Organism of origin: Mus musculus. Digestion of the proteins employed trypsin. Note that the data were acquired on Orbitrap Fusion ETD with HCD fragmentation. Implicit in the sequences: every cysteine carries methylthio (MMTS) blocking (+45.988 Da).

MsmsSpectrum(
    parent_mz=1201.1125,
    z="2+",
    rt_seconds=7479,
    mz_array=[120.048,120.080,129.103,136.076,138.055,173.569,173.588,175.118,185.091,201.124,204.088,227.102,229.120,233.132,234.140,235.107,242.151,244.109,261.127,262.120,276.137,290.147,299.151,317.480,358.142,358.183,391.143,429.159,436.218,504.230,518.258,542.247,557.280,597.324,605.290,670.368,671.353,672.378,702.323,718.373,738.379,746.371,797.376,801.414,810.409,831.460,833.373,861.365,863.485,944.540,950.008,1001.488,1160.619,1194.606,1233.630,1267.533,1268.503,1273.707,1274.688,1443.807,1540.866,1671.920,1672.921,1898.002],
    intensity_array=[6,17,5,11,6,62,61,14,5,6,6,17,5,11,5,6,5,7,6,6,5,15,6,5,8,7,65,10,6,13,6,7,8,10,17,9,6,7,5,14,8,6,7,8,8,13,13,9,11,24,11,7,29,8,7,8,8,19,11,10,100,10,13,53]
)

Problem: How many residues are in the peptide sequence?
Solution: Its length is 21 residues.

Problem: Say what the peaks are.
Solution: {"y(1)": 175.118, "y(2)": 290.147, "y(4)": 518.258, "y(5)": 605.290, "y(6)": 718.373, "y(7)": 831.460, "y(8)": 944.540, "y(10)": 1160.619, "y(11)": 1273.707, "y(13)": 1443.807, "y(14)": 1540.866, "y(15)": 1671.920, "y(17)": 1898.002, "b(2)": 244.109, "b(3)": 391.143, "b(4)": 504.230, "b(7)": 861.365, "a(7)": 833.373, "int(LS)": 201.124, "int(PE)": 227.102, "int(DI)": 229.120, "int(M(+15.99)L-CO)": 233.132, "int(M(+15.99)L)": 261.127, "int(PEM)": 358.142, "int(M(+15.99)LP)": 358.183, "int(PGLITD)": 597.324, "y(15)+i": 1672.921}

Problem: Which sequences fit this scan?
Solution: GWM(+15.99)LPEMPGLITDILLSLDDR (prob. 99%)

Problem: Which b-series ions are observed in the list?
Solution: b2, b3, b4 and b7.

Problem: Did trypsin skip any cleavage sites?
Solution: None.

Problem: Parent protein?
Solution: Selenium-binding protein 2 (Selenbp2, Q63836), residues 300 to 320; it is shared, with other genes numbering 1.

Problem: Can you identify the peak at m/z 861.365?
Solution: For m/z 861.365, the assignment is b(7): the first 7 residues (GWMLPEM), charge 1+.